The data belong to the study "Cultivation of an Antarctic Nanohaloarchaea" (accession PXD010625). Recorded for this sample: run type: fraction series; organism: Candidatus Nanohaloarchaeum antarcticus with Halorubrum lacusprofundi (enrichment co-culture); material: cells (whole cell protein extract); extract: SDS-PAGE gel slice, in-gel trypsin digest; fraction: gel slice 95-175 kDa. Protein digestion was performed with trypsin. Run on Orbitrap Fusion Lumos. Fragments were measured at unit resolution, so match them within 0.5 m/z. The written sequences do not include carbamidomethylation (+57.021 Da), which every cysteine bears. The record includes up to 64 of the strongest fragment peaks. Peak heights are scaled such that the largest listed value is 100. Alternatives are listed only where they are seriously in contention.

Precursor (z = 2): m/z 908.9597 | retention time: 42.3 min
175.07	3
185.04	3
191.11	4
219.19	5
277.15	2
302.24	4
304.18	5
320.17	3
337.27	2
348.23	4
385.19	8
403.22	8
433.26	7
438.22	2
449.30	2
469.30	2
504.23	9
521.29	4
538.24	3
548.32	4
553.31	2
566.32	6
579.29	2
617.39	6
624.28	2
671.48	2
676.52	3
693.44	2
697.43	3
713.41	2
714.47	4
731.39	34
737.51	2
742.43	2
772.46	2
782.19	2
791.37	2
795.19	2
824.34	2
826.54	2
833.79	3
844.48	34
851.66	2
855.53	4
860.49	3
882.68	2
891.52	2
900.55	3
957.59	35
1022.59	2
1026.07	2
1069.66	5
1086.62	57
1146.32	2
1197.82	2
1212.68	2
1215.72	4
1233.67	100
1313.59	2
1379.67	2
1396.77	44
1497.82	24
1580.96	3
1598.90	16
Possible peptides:
* AFTTYFELINLAEER (confidence 0.99)
PTMs: none; Cleavages seen: 12 of 14; Stretches of unproven order: A1-F2, I9-N10
Assignments: 175.07 (y1), 191.11 (a2), 219.19 (b2), 302.24 (b3-H2O), 304.18 (y2), 320.17 (b3), 403.22 (b4-H2O), 433.26 (y3), 504.23 (y4), 566.32 (b5-H2O), 617.39 (y5), 714.47 (y6-NH3), 731.39 (y6 or b6), 826.54 (y7-H2O), 844.48 (y7), 860.49 (b7), 957.59 (y8), 1086.62 (y9), 1215.72 (y10-H2O), 1233.67 (y10), 1313.59 (b11), 1379.67 (y11-NH3), 1396.77 (y11), 1497.82 (y12), 1580.96 (y13-H2O), 1598.90 (y13)